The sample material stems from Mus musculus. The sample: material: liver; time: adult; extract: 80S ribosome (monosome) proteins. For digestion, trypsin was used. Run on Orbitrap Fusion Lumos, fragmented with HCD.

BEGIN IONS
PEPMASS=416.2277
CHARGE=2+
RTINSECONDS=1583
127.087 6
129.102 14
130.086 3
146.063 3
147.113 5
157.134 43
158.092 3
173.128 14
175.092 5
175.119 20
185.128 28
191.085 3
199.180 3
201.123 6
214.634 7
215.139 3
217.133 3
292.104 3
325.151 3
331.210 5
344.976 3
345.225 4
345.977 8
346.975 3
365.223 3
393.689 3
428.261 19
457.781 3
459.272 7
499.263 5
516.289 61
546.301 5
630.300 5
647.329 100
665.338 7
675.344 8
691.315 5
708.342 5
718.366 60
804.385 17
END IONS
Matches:
1) LAMGNGLR | confident
Theoretical neutral mass: 830.4433 Da
Precursor mass error: -2.9 ppm
Intensity explained: 66%
Bonds covered: 6 of 7
Protein: Long-chain fatty acid transport protein 5 (Slc27a5, Q4LDG0)
Precursor neutral mass: 830.441 Da
Residues whose order the peaks leave open: G6-L7
Explained peaks:
157.134  a2
158.092  y1-NH3
175.119  y1
185.128  b2
345.225  y3
459.272  y4
499.263  y5-NH3
516.289  y5
630.300  y6-NH3
647.329  y6
718.366  y7